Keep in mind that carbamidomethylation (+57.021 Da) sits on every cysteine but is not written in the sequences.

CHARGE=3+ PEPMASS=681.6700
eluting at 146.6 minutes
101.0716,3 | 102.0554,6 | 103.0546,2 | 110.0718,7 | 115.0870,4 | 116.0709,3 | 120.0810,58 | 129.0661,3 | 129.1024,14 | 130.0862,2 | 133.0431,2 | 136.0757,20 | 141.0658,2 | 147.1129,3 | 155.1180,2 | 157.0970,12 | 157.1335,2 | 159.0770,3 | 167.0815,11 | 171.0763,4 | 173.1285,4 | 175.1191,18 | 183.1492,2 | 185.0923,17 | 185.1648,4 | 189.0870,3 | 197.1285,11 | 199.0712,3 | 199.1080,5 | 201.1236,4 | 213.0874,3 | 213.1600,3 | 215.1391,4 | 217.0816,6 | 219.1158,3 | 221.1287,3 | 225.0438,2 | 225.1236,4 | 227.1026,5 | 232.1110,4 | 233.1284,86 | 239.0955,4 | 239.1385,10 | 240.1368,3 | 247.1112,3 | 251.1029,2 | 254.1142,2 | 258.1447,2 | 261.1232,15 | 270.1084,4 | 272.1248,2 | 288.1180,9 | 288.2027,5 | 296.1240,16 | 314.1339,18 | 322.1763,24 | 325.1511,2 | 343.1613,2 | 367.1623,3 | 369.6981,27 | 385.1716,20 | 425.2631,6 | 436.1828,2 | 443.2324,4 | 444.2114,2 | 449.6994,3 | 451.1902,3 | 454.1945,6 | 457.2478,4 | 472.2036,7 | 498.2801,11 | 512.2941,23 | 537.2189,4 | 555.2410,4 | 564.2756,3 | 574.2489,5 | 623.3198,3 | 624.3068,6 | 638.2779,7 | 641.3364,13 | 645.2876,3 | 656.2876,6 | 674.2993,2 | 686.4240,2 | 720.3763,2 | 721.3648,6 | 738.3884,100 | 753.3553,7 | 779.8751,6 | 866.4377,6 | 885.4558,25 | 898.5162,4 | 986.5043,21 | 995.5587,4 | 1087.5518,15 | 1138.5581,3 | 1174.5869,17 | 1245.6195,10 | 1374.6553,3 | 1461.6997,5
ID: [Gln->pyro-Glu]-QLPYPSEASTTFPESHLR
ID confidence: 0.90
Elemental formula: C92H135N23O30 | Theoretical neutral mass: 2041.9745 Da | From protein: Gamma-interferon-inducible protein 16 (IFI16, Q16666) | Residues: 410-427 | Organism: Homo sapiens | Measured neutral mass: 2041.988 Da
Ions assigned: 738.3884 y6, 233.1284 int. PY-28, 120.0810 F immonium, 369.6981 y6(2+), 885.4558 y7, 322.1763 b3, 512.2941 y4, 986.5043 y8, 385.1716 int. PSEA, 136.0757 Y immonium, 175.1191 y1, 314.1339 int. PSE, 185.0923 int. PS, 1174.5869 y10, 296.1240 int. PSE-18, 261.1232 int. PY, 1087.5518 y9, 641.3364 y5, 157.0970 int. PS-28, 167.0815 int. PS-18, 197.1285 a2, 1245.6195 y11, 288.1180 int. SEA, 110.0718 H immonium, 472.2036 int. PSEAS, 217.0816 int. SE, 779.8751 y14(2+), 624.3068 y5-17, 425.2631 y3, 721.3648 y6-17, 102.0554 E immonium, 199.1080 int. PE-28, 227.1026 int. PE, 574.2489 int. PYPSE, 1461.6997 y13, 288.2027 y2, 270.1084 int. SEA-18, 443.2324 y7(2+), 225.1236 b2, 171.0763 int. ST-18, 189.0870 int. ST, 1374.6553 y12, 564.2756 b5-18, 645.2876 int. PYPSEA, 159.0770 int. AS, 451.1902 int. PESH, 199.0712 int. SE-18, 623.3198 y11(2+), 101.0716 Q immonium, 720.3763 y6-18, 141.0658 int. AS-18

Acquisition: Taxon: Homo sapiens. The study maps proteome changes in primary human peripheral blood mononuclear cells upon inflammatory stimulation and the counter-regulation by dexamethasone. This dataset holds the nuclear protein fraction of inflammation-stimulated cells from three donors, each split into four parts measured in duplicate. The sample was digested using trypsin. Fragmented by HCD.